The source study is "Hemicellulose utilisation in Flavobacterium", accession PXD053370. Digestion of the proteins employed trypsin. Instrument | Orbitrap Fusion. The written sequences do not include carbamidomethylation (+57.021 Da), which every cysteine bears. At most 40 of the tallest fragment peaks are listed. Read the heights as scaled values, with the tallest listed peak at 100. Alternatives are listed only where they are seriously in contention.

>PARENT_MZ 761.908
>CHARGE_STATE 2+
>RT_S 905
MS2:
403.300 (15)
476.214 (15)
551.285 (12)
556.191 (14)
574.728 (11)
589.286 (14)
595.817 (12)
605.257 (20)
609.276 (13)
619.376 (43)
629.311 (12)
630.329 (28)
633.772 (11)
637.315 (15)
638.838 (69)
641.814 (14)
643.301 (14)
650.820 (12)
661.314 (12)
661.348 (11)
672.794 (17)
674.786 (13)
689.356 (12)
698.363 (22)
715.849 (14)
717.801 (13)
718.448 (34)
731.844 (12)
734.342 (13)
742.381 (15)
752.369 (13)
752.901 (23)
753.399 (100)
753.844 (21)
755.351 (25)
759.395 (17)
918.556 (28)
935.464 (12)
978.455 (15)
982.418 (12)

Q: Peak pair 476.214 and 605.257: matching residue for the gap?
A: The distance between the peaks is 129.043, which fits the residue mass of glutamate (E), 129.043.

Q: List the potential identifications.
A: FVDNESIVTDKKK
ID confidence: confident

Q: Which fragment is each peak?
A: y3 at 403.300 | y5 at 619.376 | y6 at 718.448 | y8 at 918.556 | y11²⁺ at 638.838 | b4 at 476.214 | b5 at 605.257 | y11-NH3²⁺ at 630.329 | p-H2O²⁺ at 752.901 | p-NH3²⁺ at 753.399

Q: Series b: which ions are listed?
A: b4 and b5.

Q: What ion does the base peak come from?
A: Peak at m/z 753.399, assigned p-NH3²⁺: the whole peptide after loss of ammonia.

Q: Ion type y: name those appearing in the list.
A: y3, y5, y6, y8 and y11.

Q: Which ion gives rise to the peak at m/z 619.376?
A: m/z 619.376 is y5: the last 5 residues (TDKKK), charge 1+.